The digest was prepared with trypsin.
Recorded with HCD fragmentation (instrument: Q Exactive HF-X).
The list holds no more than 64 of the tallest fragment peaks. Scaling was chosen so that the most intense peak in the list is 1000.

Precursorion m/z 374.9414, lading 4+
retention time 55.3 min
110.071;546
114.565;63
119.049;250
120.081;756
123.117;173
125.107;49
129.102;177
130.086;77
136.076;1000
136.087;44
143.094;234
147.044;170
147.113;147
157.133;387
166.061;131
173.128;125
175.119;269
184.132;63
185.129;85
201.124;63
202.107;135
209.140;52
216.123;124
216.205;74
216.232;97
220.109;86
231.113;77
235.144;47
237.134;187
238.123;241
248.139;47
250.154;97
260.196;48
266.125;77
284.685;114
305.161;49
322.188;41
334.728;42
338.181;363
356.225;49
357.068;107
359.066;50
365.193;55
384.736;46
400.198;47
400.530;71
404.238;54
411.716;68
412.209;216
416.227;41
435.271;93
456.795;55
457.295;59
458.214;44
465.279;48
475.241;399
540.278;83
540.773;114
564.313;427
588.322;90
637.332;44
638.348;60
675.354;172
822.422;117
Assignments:
mz,ion
110.07,Imm-H
120.08,Imm-F
136.08,Imm-Y
173.13,internal-SI-CO
175.12,y1
201.12,internal-SI
209.14,internal-VH-CO
235.14,a2
237.13,internal-VH
238.12,y3++
266.13,internal-HQ
338.18,y2
365.19,internal-VHQ
400.20,b3
411.72,y6++
412.21,y9+++
458.21,y3-NH3
475.24,y3
540.28,y8-H2O++
540.77,y8-NH3++
588.32,y4
675.35,y5
822.42,y6
Shortlist:
1) YVHQFFSIHYR 0.99
Precursor error: +0.3 ppm; Explained intensity: 54%; Backbone bonds with an ion: 8 of 10; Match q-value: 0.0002; Observed mass: 1495.736 Da; Residues whose order the peaks leave open: Y1-V2, Q4-F5